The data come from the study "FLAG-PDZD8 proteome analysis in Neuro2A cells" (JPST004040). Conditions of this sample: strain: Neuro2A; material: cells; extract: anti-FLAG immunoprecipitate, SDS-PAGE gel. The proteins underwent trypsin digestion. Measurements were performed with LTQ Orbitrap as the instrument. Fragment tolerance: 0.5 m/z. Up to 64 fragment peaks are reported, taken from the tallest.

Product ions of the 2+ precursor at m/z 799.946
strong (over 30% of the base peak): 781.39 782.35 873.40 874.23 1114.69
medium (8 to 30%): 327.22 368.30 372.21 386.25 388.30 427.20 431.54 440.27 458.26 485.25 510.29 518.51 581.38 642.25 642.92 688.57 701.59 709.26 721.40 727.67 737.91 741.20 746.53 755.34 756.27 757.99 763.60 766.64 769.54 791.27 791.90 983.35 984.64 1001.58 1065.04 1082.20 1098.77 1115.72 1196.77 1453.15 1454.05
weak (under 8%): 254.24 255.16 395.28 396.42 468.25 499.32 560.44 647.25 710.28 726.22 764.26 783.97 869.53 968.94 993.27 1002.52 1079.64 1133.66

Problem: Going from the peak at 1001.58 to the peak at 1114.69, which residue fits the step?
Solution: The residue mass of leucine or isoleucine (L/I) is 113.08, which matches the gap of 113.11.

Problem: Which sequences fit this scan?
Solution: NAEAVLQGQGLSGKVK (0.99)

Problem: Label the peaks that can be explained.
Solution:
431.54,y(4)
518.51,y(5)
688.57,y(7)
873.40,y(9)
1001.58,y(10)
1114.69,y(11)
642.92,y(13)²⁺
386.25,b(4)
485.25,b(5)
726.22,b(7)
984.64,y(10)-NH3
1196.77,y(12)-NH3
368.30,b(4)-H2O
468.25,b(5)-NH3
581.38,b(6)-NH3
709.26,b(7)-NH3
791.27,parent-H2O²⁺
874.23,y(9)+i
1002.52,y(10)+i
1115.72,y(11)+i

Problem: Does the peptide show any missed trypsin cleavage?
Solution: 1 missed, following K14.